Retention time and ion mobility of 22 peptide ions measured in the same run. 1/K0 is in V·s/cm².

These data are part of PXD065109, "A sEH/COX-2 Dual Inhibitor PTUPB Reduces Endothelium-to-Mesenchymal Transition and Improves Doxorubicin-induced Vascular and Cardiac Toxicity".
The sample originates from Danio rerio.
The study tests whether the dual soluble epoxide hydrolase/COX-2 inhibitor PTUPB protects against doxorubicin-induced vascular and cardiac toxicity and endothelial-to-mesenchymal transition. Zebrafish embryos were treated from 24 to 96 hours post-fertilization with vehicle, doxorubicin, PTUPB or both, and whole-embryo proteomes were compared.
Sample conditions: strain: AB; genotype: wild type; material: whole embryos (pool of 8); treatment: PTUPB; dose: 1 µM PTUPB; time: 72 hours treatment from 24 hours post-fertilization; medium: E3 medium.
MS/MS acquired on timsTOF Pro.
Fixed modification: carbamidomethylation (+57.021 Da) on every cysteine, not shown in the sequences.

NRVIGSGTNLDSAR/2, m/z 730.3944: 24.3 min, 1/K0 0.946
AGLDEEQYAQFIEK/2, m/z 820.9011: 56.7 min, 1/K0 1.022
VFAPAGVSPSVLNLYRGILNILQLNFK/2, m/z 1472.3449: 69.8 min, 1/K0 1.421
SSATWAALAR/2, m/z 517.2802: 35.2 min, 1/K0 0.805
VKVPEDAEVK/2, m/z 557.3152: 23.8 min, 1/K0 0.868
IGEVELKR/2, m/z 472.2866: 24.5 min, 1/K0 0.795
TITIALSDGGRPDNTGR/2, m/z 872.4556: 63.5 min, 1/K0 1.103
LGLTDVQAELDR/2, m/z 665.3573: 59.9 min, 1/K0 0.938
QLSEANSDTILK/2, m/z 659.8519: 50.7 min, 1/K0 0.920
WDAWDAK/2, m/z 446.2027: 56.0 min, 1/K0 0.753
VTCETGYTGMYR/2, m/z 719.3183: 44.7 min, 1/K0 0.946
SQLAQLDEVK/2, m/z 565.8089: 50.8 min, 1/K0 0.886
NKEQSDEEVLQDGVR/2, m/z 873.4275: 26.7 min, 1/K0 1.037
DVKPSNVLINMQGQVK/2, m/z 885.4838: 64.0 min, 1/K0 1.074
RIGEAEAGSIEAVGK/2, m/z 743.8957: 62.0 min, 1/K0 0.986
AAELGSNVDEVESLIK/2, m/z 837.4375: 62.7 min, 1/K0 1.113
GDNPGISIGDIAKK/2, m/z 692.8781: 62.9 min, 1/K0 0.969
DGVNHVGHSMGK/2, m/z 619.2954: 17.9 min, 1/K0 0.899
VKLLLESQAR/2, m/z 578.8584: 31.6 min, 1/K0 0.878
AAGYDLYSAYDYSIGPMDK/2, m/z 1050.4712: 61.5 min, 1/K0 1.164
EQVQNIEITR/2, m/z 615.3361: 28.8 min, 1/K0 0.893
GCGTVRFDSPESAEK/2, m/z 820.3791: 25.8 min, 1/K0 0.988